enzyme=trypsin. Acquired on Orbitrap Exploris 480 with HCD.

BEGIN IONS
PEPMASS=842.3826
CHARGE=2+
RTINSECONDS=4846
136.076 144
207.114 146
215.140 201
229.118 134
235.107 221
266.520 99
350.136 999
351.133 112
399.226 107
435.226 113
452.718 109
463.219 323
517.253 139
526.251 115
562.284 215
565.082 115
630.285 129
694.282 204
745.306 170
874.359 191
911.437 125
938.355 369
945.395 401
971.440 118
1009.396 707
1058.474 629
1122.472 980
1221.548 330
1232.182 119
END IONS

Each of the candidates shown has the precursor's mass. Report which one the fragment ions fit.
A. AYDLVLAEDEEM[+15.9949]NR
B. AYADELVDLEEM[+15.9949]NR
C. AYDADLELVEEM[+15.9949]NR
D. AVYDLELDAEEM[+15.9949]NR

A
Matched b and y ions: 9 for A, 2 for B, 3 for C and 3 for D.

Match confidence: very high, 99%
Fragment ions: 350.136 b3; 1122.472 y9; 1009.396 y8; 1058.474 y9-CH4SO; 945.395 y8-CH4SO; 938.355 y7; 1221.548 y10; 463.219 b4; 235.107 b2; 562.284 b5; 694.282 y5; 874.359 y7-CH4SO; 745.306 y6-CH4SO; 207.114 a2; 136.076 Y immonium; 229.118 internal-DL; 630.285 y5-CH4SO; 435.226 a4